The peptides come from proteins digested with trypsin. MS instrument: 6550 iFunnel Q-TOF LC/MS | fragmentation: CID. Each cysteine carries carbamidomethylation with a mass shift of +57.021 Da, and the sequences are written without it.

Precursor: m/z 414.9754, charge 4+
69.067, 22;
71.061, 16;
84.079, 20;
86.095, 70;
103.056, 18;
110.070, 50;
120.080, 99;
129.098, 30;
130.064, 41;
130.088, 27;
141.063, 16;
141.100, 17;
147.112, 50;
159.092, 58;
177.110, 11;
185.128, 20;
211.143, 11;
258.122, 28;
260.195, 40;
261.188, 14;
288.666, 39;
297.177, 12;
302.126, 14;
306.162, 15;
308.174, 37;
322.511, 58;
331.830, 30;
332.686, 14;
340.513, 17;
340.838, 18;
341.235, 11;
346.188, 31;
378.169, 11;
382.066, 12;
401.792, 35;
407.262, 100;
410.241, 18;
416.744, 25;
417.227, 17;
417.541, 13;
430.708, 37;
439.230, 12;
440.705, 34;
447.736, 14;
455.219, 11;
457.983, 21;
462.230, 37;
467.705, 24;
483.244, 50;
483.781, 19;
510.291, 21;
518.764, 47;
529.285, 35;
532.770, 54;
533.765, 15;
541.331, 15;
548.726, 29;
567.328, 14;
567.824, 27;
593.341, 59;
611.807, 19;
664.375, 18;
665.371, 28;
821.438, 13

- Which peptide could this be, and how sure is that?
  ADEAHKDLLAWFIK
Estimated confidence: secure

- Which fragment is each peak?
  407.26 [y3+]; 120.08 [immonium F]; 86.10 [immonium L/I]; 593.34 [y4+]; 159.09 [immonium W]; 532.77 [b10++]; 110.07 [immonium H]; 147.11 [y1+]; 260.20 [y2+]; 288.67 [y4-NH3++]; 529.29 [y13+++]; 440.71 [b8++]; 331.83 [b9+++]; 258.12 [AW internal]; 130.09 [y1-NH3+]; 84.08 [immonium K-NH3]; 185.13 [LA internal]; 664.38 [y5+]; 332.69 [y5++]; 567.33 [y9++]; 417.54 [b11+++]; 297.18 [y4++]

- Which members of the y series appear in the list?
  y1, y2, y3, y4, y5, y9 and y13.

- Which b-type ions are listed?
  b8, b9, b10 and b11.